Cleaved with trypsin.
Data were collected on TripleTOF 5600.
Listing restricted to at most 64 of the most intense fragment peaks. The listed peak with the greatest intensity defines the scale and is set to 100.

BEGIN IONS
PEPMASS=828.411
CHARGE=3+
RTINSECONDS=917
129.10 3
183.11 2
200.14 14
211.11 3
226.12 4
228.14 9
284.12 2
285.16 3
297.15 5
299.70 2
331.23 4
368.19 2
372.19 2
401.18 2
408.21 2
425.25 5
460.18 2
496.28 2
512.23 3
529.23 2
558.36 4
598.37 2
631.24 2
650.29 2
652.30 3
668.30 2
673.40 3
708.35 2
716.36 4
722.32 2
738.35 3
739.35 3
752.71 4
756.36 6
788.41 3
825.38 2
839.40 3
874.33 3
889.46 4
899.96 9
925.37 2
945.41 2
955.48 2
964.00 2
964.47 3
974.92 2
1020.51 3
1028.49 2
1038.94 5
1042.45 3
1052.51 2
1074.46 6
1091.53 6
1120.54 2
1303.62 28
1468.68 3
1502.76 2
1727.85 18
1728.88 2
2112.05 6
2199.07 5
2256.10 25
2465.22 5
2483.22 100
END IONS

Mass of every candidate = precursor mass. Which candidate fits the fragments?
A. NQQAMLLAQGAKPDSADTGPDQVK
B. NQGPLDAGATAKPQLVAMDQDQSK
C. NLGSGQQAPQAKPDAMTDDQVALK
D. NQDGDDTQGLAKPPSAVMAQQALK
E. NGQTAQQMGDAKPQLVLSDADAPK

NLGSGQQAPQAKPDAMTDDQVALK, listed as C. Matches among the b and y ions: 0 for A, 0 for B, 21 for C, 2 for D and 2 for E.

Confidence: almost certain, 99%
Fragment assignments:
2483.22 → p
1303.62 → y12
2256.10 → y22
1727.85 → y16
200.14 → a2
899.96 → y17^2
756.36 → b8
1091.53 → y10
2112.05 → y20
2199.07 → y21
297.15 → internal-QAP
331.23 → y3
558.36 → y5
716.36 → y13^2
889.46 → y8
739.35 → b8-NH3
652.30 → y12^2
1020.51 → y9
788.41 → y7
129.10 → y1-H2O
211.11 → b2-NH3
673.40 → y6
738.35 → b8-H2O
839.40 → b17-H2O^2
285.16 → b3
1502.76 → y14
1052.51 → b11
964.00 → y18^2
401.18 → internal-SGQQ
955.48 → y18-NH3^2
372.19 → b4
631.24 → internal-PDAMTD
668.30 → b7-NH3